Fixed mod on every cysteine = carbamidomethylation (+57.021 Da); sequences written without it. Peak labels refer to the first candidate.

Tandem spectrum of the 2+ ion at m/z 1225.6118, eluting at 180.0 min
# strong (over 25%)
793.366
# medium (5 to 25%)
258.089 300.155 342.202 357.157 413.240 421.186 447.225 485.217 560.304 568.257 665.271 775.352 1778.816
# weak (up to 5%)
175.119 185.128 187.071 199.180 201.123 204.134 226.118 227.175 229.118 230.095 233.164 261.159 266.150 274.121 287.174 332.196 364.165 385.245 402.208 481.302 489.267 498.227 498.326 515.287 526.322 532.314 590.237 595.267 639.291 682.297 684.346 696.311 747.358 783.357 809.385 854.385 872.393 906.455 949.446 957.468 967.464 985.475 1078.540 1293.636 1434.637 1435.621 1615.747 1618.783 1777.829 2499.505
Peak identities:
mz,ion
204.13,y2 +GK
364.17,y3 +C
421.19,y4 +G
568.26,y5 +F
639.29,y6 +A
696.31,y7 +G
793.37,y8 +P
906.46,y9 +I
1078.54,y11 +TA
1293.64,y14 +GGT
1777.83,y18
227.18,b2 +IL
342.20,b3 +D
413.24,b4 +A
526.32,b5 +L
199.18,a2
385.25,a4
498.33,a5
185.13,internal AL
187.07,internal DA
201.12,internal LD-CO
226.12,internal PGA
229.12,internal LD
230.10,internal PC-CO
233.16,internal LF-CO
258.09,internal PC
261.16,internal LF
300.16,internal LDA
332.20,internal ALF
357.16,internal PCV
447.23,internal DALF
485.22,internal PCVQ
590.24,internal PGAFGC
Call: ILDALFPCVQGGTTAIPGAFGCGK - 99%
PTMs: only the fixed ones; Chemical formula: C109H172N28O32S2; Monoisotopic mass: 2449.2134 Da; Error: -1.8 ppm; Bonds covered: 15 of 23; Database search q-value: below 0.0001; Measured neutral mass: 2449.209 Da; Order taken from the database: P7-Q10, G11-T13, T14-A15, G23-K24

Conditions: Species sampled: Schistosoma mansoni. Sample details: material: male head; time: adult, 45 days after mouse infection; sex: male. Digestion of the proteins employed trypsin.